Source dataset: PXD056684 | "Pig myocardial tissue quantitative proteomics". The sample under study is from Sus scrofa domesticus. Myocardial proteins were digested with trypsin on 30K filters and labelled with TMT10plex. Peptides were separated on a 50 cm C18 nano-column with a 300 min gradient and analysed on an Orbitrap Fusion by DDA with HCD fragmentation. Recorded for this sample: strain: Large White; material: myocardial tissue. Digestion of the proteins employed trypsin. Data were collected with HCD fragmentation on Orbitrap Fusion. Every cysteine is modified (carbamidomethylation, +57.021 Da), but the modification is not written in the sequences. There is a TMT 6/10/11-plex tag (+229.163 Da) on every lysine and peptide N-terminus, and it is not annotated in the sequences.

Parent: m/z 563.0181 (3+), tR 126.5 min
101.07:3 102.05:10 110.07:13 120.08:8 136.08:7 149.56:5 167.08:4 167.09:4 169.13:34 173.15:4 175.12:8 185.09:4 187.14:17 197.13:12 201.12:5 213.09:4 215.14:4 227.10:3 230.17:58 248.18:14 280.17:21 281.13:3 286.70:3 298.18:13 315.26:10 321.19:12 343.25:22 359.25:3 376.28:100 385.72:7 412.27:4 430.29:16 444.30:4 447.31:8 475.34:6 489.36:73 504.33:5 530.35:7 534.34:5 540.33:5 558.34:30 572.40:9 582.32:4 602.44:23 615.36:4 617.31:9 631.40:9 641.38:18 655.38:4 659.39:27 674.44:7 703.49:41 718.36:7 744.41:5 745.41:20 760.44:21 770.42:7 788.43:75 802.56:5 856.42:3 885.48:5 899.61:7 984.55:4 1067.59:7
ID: LSQTEPVTLIK (0.99)
Formula: C71[13C]8H137N15[15N]2O22
Precursor error: -0.5 ppm
Intensity explained: 78%
Bonds covered: 10 of 10
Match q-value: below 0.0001
Species: Sus scrofa
Residues whose order the peaks leave open: none
Fragment annotation:
376.28: y1 +K
489.36: y2 +I
602.44: y3 +L
703.49: y4 +T
802.56: y5 +V
899.61: y6 +P
343.25: b1 +L
430.29: b2 +S
558.34: b3 +Q
659.39: b4 +T
788.43: b5 +E
885.48: b6 +P
984.55: b7 +V
359.25: y1-NH3
412.27: b2-H2O
540.33: b3-H2O
641.38: b4-H2O
770.42: b5-H2O
1067.59: b8-H2O
315.26: a1
530.35: a3
631.40: a4
760.44: a5
169.13: int(PV-CO)
187.14: int(TL-CO)
197.13: int(PV)
201.12: int(VT)
215.14: int(TL)
227.10: int(EP)
280.17: int(PVT-H2O)
298.18: int(PVT)
101.07: Q immonium
102.05: E immonium
230.17: whole tag